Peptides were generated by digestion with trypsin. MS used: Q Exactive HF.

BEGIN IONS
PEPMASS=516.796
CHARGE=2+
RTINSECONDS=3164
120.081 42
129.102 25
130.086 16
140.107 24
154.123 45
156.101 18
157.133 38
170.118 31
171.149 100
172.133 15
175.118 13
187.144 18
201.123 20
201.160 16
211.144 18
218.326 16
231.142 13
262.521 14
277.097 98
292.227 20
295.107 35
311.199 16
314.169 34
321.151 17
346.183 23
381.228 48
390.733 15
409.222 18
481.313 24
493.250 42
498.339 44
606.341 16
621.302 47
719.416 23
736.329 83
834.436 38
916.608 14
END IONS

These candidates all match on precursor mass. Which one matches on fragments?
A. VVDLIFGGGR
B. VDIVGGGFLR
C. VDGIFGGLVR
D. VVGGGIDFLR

A, peptide VVDLIFGGGR.

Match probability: 0.99
Peak assignments: 175.118: y1, 346.183: y4, 493.250: y5, 606.341: y6, 719.416: y7, 834.436: y8, 314.169: b3, 171.149: a2, 120.081: imm. F